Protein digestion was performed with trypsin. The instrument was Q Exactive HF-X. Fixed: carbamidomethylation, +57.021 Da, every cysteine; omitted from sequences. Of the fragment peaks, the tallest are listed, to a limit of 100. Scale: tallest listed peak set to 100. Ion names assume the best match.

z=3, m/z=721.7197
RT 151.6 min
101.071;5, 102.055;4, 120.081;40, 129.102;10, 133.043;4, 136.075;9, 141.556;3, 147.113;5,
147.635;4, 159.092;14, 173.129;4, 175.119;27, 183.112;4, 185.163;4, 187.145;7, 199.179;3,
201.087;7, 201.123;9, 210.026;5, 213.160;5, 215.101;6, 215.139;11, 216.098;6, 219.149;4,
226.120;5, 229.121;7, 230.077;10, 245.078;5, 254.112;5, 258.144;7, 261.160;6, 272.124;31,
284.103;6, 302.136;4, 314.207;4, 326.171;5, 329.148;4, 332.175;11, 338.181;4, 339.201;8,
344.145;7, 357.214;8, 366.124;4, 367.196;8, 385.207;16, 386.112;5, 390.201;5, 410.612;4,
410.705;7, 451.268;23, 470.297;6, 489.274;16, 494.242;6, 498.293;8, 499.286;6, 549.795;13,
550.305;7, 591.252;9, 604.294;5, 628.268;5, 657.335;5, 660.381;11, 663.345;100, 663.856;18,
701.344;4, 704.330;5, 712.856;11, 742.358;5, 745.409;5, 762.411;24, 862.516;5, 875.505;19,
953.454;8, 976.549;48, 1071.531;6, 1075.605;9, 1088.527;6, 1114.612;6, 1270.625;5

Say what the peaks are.
imm Q: 101.071
a1: 102.055
imm F: 120.081
imm Y: 136.075
internal VT-CO: 173.129
y1: 175.119
internal VT-H2O: 183.112
internal LV-CO: 185.163
internal TL-CO: 187.145
b2: 201.087
internal VT: 201.123
internal LV: 213.160
internal TL: 215.139
internal SQ: 216.098
b3-H2O: 254.112
internal IGS: 258.144
b3: 272.124
internal VTL: 314.207
internal PDL: 326.171
y5++: 332.175
y2: 338.181
a4: 357.214
b4-H2O: 367.196
b4: 385.207
y3: 451.268
a5: 470.297
b5: 498.293
y5: 663.345
y6: 762.411
y7: 875.505
y8: 976.549
y9: 1075.605
b11: 1088.527
b13-H2O: 1270.625

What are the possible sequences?
EAALIGSQGNFVTLVPDLYR (confidence 0.99)

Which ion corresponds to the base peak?
Ion y5 is the peak at m/z 663.345: the last 5 residues (PDLYR), charge 1+.

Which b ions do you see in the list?
b2, b3, b4, b5 and b11.

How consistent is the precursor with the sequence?
The calculated m/z equals 721.7197; accordingly, the error equals 0.0 ppm.